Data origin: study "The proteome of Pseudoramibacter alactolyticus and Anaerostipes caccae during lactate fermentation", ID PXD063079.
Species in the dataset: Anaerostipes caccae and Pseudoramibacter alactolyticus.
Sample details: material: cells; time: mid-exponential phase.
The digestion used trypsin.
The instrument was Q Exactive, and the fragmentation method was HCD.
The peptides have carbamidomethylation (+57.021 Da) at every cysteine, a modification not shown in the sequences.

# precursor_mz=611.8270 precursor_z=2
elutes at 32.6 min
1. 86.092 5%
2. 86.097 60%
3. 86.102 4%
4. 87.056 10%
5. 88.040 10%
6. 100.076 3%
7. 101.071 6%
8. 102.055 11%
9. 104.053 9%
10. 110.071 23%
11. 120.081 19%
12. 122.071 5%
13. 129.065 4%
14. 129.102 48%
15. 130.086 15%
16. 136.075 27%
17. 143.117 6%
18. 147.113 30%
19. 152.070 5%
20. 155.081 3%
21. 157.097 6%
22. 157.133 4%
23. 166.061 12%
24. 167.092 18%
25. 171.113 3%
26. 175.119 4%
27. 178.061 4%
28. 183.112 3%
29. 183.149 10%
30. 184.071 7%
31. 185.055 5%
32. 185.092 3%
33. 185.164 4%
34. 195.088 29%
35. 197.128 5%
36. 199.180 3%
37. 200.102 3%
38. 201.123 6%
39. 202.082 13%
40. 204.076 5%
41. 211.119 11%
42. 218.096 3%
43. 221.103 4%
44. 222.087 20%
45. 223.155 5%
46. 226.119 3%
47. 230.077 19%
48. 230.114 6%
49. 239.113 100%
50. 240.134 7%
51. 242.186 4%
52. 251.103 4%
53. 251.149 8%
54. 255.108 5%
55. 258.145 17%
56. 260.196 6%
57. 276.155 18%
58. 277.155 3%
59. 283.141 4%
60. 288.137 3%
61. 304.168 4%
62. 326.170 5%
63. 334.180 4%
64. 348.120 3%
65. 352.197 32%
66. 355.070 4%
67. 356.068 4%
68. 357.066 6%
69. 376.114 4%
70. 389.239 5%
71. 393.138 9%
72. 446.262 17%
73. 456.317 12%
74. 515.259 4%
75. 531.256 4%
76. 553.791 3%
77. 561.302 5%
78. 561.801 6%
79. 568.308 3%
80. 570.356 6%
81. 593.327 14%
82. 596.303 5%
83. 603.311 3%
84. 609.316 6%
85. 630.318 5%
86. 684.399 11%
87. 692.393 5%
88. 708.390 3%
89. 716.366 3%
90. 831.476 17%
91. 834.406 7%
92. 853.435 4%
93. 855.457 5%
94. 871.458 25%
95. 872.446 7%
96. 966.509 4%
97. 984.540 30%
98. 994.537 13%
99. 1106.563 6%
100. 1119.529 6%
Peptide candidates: unassigned
Precursor neutral mass: 1221.639 Da